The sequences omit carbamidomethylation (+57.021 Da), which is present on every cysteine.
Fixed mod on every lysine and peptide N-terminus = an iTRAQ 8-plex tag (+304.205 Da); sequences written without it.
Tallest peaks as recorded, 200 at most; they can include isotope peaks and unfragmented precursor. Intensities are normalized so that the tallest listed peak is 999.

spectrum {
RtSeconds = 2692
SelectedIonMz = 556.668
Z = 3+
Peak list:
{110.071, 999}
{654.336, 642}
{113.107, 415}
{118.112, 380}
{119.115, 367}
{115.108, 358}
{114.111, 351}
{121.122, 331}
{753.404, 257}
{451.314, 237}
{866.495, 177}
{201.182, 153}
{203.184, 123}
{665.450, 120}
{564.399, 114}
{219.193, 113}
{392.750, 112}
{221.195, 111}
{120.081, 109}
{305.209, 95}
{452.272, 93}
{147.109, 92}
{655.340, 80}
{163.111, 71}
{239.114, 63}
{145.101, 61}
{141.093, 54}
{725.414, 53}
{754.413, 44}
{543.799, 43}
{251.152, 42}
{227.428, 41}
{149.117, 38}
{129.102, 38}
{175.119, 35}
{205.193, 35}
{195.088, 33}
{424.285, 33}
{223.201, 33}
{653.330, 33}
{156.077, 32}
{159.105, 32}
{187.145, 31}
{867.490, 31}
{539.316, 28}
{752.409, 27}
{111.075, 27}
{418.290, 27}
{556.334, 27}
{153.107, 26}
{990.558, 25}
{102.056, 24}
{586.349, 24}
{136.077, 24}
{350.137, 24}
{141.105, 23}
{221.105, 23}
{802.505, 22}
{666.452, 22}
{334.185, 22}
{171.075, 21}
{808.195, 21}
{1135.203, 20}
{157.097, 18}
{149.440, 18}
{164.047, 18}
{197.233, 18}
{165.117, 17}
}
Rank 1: FSDVLHTIK
Probability correct: 99%
Formula: C63[13C]14H126N18[15N]2O20 | Neutral mass: 1666.982 Da | Residues the ladder does not order: none
Annotated peaks: 451.314 is y1 +K, 564.399 is y2 +I, 665.450 is y3 +T, 802.505 is y4 +H, 452.272 is b1 +F, 539.316 is b2 +S, 654.336 is b3 +D, 753.404 is b4 +V, 866.495 is b5 +L, 392.750 is y4-H2O^2+, 543.799 is b7-H2O^2+, 424.285 is a1, 725.414 is a4, 239.114 is int. HT, 110.071 is Imm-H, 305.209 is cleaved tag, 113.107 is reporter, 114.111 is reporter, 115.108 is reporter, 118.112 is reporter, 119.115 is reporter, 121.122 is reporter, 111.075 is Imm-H iso1, 655.340 is b3 iso1, 666.452 is y3 iso1, 754.413 is b4 iso1

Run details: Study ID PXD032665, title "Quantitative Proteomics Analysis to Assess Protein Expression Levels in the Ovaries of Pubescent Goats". Organism of origin: Capra hircus. Sample details: strain: Anhui white goat; material: ovary; itraq mix: prepubertal and pubertal ovaries. For digestion, trypsin was used. The data come from Q Exactive HF.